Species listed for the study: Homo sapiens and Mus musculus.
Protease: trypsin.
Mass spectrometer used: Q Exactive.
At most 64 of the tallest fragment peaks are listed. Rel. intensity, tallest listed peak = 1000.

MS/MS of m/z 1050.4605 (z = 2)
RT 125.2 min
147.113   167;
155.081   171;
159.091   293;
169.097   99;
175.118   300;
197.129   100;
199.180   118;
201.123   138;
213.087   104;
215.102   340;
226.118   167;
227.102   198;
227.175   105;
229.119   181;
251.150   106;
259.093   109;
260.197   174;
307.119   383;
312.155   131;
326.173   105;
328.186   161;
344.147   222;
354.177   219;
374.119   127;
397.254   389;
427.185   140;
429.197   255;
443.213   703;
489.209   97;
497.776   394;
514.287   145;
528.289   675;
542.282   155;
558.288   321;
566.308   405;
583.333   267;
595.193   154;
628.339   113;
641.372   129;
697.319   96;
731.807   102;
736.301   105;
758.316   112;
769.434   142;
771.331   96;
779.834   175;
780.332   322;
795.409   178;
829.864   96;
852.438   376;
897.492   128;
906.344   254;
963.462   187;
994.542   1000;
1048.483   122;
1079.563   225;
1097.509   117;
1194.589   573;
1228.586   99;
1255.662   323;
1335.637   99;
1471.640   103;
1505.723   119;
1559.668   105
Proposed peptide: VDIDVPDVDVQGPDWHLK and an iron(III) ion in place of three protons (+52.911 Da), position not fixed by the fragments, highly likely, 90%
Organism: Homo sapiens
Labelled peaks:
m/z 147.113: y1
m/z 159.091: imm. W
m/z 215.102: b2
m/z 260.197: y2
m/z 312.155: internal DVP
m/z 328.186: b3
m/z 344.147: internal DID
m/z 397.254: y3
m/z 443.213: b4
m/z 514.287: a5
m/z 542.282: b5
m/z 566.308: y4-NH3
m/z 583.333: y4
m/z 779.834: y13^2
m/z 780.332: y13^2 13C
m/z 795.409: y6
m/z 852.438: y7
m/z 906.344: b8
m/z 963.462: y8-NH3
m/z 1079.563: y9
m/z 1194.589: y10